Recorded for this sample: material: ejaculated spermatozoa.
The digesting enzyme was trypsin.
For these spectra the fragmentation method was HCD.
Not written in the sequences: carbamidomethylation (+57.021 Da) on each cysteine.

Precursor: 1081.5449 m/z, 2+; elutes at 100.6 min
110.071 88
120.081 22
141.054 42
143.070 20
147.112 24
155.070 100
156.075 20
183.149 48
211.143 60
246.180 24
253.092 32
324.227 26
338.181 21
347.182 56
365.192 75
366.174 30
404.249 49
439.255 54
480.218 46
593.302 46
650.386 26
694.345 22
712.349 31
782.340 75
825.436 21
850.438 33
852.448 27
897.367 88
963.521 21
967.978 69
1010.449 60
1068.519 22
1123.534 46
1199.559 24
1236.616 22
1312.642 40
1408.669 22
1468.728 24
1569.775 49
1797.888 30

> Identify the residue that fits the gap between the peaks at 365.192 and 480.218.
Gap: 115.026 | Match: asparagine (N) with deamidation | Residue mass: 115.027

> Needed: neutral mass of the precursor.
Take the m/z, subtract 1.00728, multiply what remains by 2, and you get 2161.075 Da.

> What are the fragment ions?
147.112 [y1 +K], 246.180 [y2 +V], 404.249 [y4 +SA], 650.386 [y6 +FV], 852.448 [y8 +SD], 1068.519 [y10 +TD], 1199.559 [y11 +M], 1312.642 [y12 +L], 1468.728 [y14 +GV], 1569.775 [y15 +T], 1797.888 [y17 +N(+0.98)I], 967.978 [y18^2 +H], 365.192 [b3 +NLH], 480.218 [b4 +N(+0.98)], 593.302 [b5 +I], 694.345 [b6 +T], 850.438 [b8 +GV], 963.521 [b9 +L], 347.182 [b3-18], 253.092 [int HN(+0.98)], 366.174 [int LHN(+0.98)], 110.071 [H immonium], 120.081 [F immonium]

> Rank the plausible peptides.
NLHN(+0.98)ITGVLMTDSDFVSAVK
Posterior probability: 99%

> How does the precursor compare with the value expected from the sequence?
Calculated m/z 1081.5435 implies an error of +1.3 ppm.